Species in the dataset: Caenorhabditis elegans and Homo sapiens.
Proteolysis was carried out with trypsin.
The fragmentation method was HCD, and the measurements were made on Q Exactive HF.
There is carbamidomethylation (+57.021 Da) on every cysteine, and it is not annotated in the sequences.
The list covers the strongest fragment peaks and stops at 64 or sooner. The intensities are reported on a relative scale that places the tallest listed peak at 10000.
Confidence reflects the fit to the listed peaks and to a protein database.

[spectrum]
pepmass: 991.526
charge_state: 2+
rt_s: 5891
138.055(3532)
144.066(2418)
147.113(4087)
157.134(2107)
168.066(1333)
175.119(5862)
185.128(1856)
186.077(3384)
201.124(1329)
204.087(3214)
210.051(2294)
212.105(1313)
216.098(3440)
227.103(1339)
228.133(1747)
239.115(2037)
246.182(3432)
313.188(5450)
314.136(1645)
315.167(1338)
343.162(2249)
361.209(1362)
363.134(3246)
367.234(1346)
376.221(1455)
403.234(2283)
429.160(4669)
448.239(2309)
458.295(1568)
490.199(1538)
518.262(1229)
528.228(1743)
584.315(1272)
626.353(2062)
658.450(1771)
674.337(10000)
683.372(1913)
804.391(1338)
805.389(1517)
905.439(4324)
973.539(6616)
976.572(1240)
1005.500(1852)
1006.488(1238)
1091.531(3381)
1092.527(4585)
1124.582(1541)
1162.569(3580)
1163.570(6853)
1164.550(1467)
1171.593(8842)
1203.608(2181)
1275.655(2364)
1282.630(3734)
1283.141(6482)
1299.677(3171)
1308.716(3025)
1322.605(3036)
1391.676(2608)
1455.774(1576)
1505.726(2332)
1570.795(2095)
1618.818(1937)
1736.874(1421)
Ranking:
* ALQVDGVKPTDALPESDVK - 99%
Cleavages seen: 12 of 18; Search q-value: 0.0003; Source protein: Coiled-coil domain-containing protein 51 (CELE_ZC477.3, H2KZ70)
Marked peaks:
m/z 147.113: y1 +K
m/z 246.182: y2 +V
m/z 361.209: y3 +D
m/z 448.239: y4 +S
m/z 674.337: y6 +PE
m/z 1171.593: y11
m/z 1299.677: y12 +K
m/z 1455.774: y14 +GV
m/z 1570.795: y15 +D
m/z 185.128: b2 +AL
m/z 313.188: b3 +Q
m/z 683.372: b7
m/z 1124.582: b11
m/z 1308.716: b13 +AL
m/z 1736.874: b17
m/z 157.134: a2
m/z 314.136: internal PTD
m/z 343.162: internal QVD
m/z 429.160: internal PESD
m/z 528.228: internal PESDV